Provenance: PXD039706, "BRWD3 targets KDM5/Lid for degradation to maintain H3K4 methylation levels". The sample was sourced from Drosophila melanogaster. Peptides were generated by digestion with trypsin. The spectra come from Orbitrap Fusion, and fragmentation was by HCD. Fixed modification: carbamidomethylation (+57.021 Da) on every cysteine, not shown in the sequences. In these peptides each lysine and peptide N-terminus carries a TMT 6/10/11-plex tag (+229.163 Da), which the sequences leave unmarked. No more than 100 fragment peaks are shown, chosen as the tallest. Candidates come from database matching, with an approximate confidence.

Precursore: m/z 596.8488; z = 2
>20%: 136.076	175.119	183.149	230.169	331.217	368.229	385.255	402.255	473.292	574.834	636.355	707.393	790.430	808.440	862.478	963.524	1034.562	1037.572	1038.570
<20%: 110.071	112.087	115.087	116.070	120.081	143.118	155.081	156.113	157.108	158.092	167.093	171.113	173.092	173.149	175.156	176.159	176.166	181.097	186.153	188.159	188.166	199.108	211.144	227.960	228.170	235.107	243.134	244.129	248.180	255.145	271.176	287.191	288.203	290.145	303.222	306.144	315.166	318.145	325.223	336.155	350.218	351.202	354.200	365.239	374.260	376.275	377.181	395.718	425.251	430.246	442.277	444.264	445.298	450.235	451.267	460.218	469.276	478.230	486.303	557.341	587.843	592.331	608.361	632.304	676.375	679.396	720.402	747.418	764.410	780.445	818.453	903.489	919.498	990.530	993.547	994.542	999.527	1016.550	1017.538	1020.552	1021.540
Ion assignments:
mz,ion
175.119,y1
288.203,y2
385.255,y3
486.303,y4
557.341,y5
720.402,y6
862.478,y8
331.217,b1
402.255,b2
473.292,b3
636.355,b4
707.393,b5
808.440,b6
157.108,y1-H2O
158.092,y1-NH3
271.176,y2-NH3
368.229,y3-NH3
469.276,y4-NH3
790.430,b6-H2O
303.222,a1
374.260,a2
445.298,a3
608.361,a4
679.396,a5
780.445,a6
587.843,prec-H2O(2+)
155.081,int AT-H2O
171.113,int TP-CO
173.092,int AT
181.097,int TP-H2O
183.149,int PL-CO
199.108,int TP
211.144,int PL
235.107,int AY
306.144,int AAY
318.145,int YAT-H2O
336.155,int YAT
377.181,int AAYA
112.087,immonium R-NH3
136.076,immonium Y
230.169,cleaved tag
Best hit: TAAYATPLR (0.99)
Mods: only the fixed ones; Elemental formula: C51[13C]4H90N13[15N]O15; Bond coverage: 8 of 8; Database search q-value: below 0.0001; From protein: Ccp84Ae (Ccp84Ae, O97062); Protein's organism: Drosophila melanogaster